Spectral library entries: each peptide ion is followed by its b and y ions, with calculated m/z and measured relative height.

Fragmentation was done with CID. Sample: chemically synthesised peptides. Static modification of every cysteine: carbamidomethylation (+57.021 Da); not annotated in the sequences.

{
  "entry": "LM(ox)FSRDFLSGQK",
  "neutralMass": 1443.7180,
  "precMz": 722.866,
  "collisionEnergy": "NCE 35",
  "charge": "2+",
  "peakList": [[1298.620, 47, "b11"], [1184.606, 23, "y10"], [1170.561, 22, "b10"], [1113.540, 43, "b9"], [1037.537, 14, "y9"], [1026.508, 88, "b8"], [950.505, 4, "y8"], [913.424, 24, "b7"], [794.404, 13, "y7"], [766.355, 75, "b6"], [679.377, 100, "y6"], [666.324, 26, "y11(2+)"], [651.328, 11, "b5"], [649.814, 26, "b11(2+)"], [592.807, 44, "y10(2+)"], [585.784, 2, "b10(2+)"], [557.273, 10, "b9(2+)"], [532.309, 24, "y5"], [519.272, 7, "y9(2+)"], [513.758, 3, "b8(2+)"], [495.227, 4, "b4"], [457.215, 2, "b7(2+)"], [419.225, 61, "y4"], [408.195, 3, "b3"], [397.706, 1, "y7(2+)"], [383.681, 1, "b6(2+)"], [340.192, 1, "y6(2+)"], [332.193, 25, "y3"], [275.171, 3, "y2"], [261.127, 8, "b2"]]
}

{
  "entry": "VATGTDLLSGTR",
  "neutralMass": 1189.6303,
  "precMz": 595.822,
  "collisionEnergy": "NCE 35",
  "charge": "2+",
  "peakList": [[1091.569, 2, "y11"], [1020.532, 25, "y10"], [1016.526, 4, "b11"], [919.484, 23, "y9"], [915.478, 3, "b10"], [862.463, 13, "y8"], [858.457, 9, "b9"], [771.425, 23, "b8"], [761.415, 24, "y7"], [658.341, 11, "b7"], [646.388, 14, "y6"], [546.288, 13, "y11(2+)"], [545.257, 8, "b6"], [533.304, 31, "y5"], [510.770, 100, "y10(2+)"], [460.246, 3, "y9(2+)"], [430.230, 5, "b5"], [420.220, 50, "y4"], [381.211, 1, "y7(2+)"], [333.188, 22, "y3"], [329.182, 2, "b4"], [276.167, 4, "y2"], [272.160, 7, "b3"], [175.119, 2, "y1"], [171.113, 1, "b2"]]
}

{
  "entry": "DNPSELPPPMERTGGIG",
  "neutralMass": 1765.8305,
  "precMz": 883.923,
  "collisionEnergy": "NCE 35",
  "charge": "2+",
  "peakList": [[1578.722, 1, "b15"], [1537.768, 1, "y15"], [1521.700, 1, "b14"], [1464.679, 1, "b13"], [1440.715, 1, "y14"], [1363.631, 1, "b12"], [1353.683, 1, "y13"], [1224.641, 10, "y12"], [1207.530, 1, "b11"], [1111.556, 100, "y11"], [1078.487, 1, "b10"], [1014.504, 6, "y10"], [947.447, 1, "b9"], [917.451, 1, "y9"], [850.394, 1, "b8"], [846.406, 21, "b16(2+)"], [826.409, 3, "y16(2+)"], [820.398, 1, "y8"], [789.865, 4, "b15(2+)"], [769.388, 19, "y15(2+)"], [761.354, 1, "b14(2+)"], [753.341, 3, "b7"], [732.843, 1, "b13(2+)"], [720.861, 1, "y14(2+)"], [689.358, 1, "y7"], [682.319, 1, "b12(2+)"], [677.345, 1, "y13(2+)"], [656.289, 28, "b6"], [612.824, 1, "y12(2+)"], [560.315, 1, "y6"], [556.282, 2, "y11(2+)"], [543.205, 4, "b5"], [459.229, 1, "y9(2+)"], [414.162, 1, "b4"], [404.214, 1, "y5"], [327.130, 1, "b3"], [303.166, 1, "y4"]]
}

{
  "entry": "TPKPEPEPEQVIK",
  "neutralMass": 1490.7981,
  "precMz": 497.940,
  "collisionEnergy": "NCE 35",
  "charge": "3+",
  "peakList": [[1232.616, 1, "b11"], [1165.610, 1, "y10"], [1005.489, 1, "b9"], [939.515, 1, "y8"], [876.446, 1, "b8"], [842.462, 1, "y7"], [779.393, 25, "b7"], [713.419, 61, "y6"], [695.882, 1, "y12(2+)"], [673.354, 4, "b12(2+)"], [650.351, 1, "b6"], [647.356, 1, "y11(2+)"], [616.812, 3, "b11(2+)"], [616.366, 3, "y5"], [583.309, 1, "y10(2+)"], [567.277, 1, "b10(2+)"], [553.298, 13, "b5"], [534.782, 1, "y9(2+)"], [503.248, 1, "b9(2+)"], [487.324, 2, "y4"], [470.261, 12, "y8(2+)"], [438.727, 2, "b8(2+)"], [424.255, 1, "b4"], [421.735, 1, "y7(2+)"], [390.200, 100, "b7(2+)"], [359.265, 1, "y3"], [357.213, 79, "y6(2+)"], [327.203, 1, "b3"], [325.679, 9, "b6(2+)"], [308.687, 1, "y5(2+)"], [277.153, 1, "b5(2+)"], [260.197, 1, "y2"], [244.166, 1, "y4(2+)"], [199.108, 1, "b2"], [147.113, 1, "y1"]]
}

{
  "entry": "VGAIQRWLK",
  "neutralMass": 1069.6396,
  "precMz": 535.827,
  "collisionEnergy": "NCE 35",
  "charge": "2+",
  "peakList": [[971.578, 6, "y8"], [924.541, 100, "b8"], [914.557, 6, "y7"], [843.520, 17, "y6"], [811.457, 29, "b7"], [730.436, 58, "y5"], [625.378, 16, "b6"], [602.377, 22, "y4"], [486.293, 79, "y8(2+)"], [469.277, 2, "b5"], [462.774, 6, "b8(2+)"], [457.782, 42, "y7(2+)"], [446.276, 12, "y3"], [422.264, 30, "y6(2+)"], [406.232, 8, "b7(2+)"], [365.722, 2, "y5(2+)"], [341.218, 6, "b4"], [313.193, 15, "b6(2+)"], [260.197, 9, "y2"], [228.134, 15, "b3"], [157.097, 5, "b2"]]
}

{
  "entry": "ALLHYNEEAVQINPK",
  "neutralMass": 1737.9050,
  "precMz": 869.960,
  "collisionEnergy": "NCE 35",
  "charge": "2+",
  "peakList": [[1592.807, 1, "b14"], [1554.791, 1, "y13"], [1495.754, 34, "b13"], [1441.707, 13, "y12"], [1381.711, 28, "b12"], [1304.648, 73, "y11"], [1268.627, 15, "b11"], [1141.585, 72, "y10"], [1140.568, 33, "b10"], [1041.500, 19, "b9"], [1027.542, 18, "y9"], [970.463, 14, "b8"], [898.499, 17, "y8"], [841.420, 19, "b7"], [834.441, 7, "y14(2+)"], [796.907, 3, "b14(2+)"], [777.899, 38, "y13(2+)"], [769.457, 24, "y7"], [748.381, 2, "b13(2+)"], [721.357, 100, "y12(2+)"], [712.378, 18, "b6"], [698.420, 14, "y6"], [691.359, 3, "b12(2+)"], [652.828, 1, "y11(2+)"], [599.351, 28, "y5"], [598.335, 23, "b5"], [571.296, 3, "y10(2+)"], [521.254, 2, "b9(2+)"], [514.275, 1, "y9(2+)"], [471.293, 7, "y4"], [435.271, 15, "b4"], [421.214, 1, "b7(2+)"], [385.232, 1, "y7(2+)"], [358.208, 14, "y3"], [298.213, 1, "b3"], [244.166, 1, "y2"]]
}